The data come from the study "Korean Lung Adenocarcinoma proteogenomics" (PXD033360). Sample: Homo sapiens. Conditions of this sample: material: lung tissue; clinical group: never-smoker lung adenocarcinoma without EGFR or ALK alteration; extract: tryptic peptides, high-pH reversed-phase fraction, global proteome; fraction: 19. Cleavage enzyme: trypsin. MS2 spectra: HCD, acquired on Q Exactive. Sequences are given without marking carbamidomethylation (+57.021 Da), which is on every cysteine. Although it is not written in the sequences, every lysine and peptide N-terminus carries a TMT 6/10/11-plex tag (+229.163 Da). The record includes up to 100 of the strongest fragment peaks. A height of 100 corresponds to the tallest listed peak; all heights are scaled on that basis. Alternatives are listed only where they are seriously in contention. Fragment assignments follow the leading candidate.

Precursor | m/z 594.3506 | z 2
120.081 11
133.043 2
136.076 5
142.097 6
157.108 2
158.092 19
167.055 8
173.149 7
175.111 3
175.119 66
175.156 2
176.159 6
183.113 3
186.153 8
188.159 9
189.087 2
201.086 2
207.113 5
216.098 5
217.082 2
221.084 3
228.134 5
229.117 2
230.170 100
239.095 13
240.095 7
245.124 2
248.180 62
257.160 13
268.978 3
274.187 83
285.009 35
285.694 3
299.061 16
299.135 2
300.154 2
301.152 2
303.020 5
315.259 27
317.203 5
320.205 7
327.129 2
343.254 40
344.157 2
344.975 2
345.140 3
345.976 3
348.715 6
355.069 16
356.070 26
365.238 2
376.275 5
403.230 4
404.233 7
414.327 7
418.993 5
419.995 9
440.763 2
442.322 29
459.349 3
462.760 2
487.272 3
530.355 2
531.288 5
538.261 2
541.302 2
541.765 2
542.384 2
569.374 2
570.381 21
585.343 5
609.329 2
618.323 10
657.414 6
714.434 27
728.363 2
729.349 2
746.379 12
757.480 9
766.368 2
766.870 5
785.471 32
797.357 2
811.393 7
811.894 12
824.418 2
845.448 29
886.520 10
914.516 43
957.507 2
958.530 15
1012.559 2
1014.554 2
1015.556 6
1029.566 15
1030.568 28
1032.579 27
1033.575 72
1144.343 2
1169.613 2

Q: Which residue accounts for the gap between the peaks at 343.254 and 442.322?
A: Observed 99.068, residue mass 99.068, matched to valine (V).

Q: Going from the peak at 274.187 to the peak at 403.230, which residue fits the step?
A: The spacing of 129.043 matches glutamate (E), whose residue mass is 129.043.

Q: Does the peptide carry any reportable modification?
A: No modification to report.

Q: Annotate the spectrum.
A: 175.119: y1, 274.187: y2, 403.230: y3, 531.288: y5, 618.323: y6, 746.379: y7, 845.448: y8, 343.254: b1, 442.322: b2, 570.381: b3, 657.414: b4, 714.434: b5, 785.471: b6, 914.516: b7, 157.108: y1-H2O, 158.092: y1-NH3, 257.160: y2-NH3, 301.152: y6-NH3++, 728.363: y7-H2O, 729.349: y7-NH3, 315.259: a1, 414.327: a2, 542.384: a3, 757.480: a6, 886.520: a7, 585.343: prec-H2O++, 201.086: internal AE, 216.098: internal QS, 228.134: internal VQ, 229.117: internal EV, 300.154: internal AEV, 344.157: internal QSGA, 345.140: internal SGAE, 230.170: tag ion

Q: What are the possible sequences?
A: LVQSGAEVR
Confidence: very high

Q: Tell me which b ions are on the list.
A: b1, b2, b3, b4, b5, b6 and b7.

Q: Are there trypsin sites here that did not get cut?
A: None.